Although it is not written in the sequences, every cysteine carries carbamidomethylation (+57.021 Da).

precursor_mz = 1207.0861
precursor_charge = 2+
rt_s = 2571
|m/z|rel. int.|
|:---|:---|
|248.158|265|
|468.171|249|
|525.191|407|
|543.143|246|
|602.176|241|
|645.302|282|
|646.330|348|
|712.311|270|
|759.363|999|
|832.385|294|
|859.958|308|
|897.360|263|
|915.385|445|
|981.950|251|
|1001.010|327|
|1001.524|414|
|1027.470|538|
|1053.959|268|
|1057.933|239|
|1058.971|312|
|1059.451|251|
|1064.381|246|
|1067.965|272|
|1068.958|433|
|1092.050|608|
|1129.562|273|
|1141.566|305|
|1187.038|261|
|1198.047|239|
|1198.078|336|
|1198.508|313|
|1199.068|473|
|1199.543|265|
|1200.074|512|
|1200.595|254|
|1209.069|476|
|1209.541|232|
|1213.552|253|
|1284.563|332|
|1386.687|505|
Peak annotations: 525.191 b5-H2O, 759.363 y7, 897.360 b9-NH3, 1027.470 b10, 1092.050 y21 2+, 1198.078 parent-H2O 2+, 1284.563 b13, 1386.687 y13
Match: DDPSQSANVLGEAQ(deam)KLNDSQAPK (0.20); or DDPSQSANVLGEAQKLNDSQ(deam)APK (0.05); or DDPSQSANVLGEAQKLN(deam)DSQAPK (0.05); or something else (0.70)
Neutral mass: 2412.158 Da

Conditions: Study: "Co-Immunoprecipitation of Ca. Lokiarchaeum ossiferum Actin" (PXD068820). Sample species: Candidatus Lokiarchaeum ossiferum. Sample details: material: formaldehyde-crosslinked cell lysate; treatment: IgG beads (control); extract: immunoprecipitation, on-bead digest. Digestion protease: trypsin. Spectra were acquired on timsTOF HT.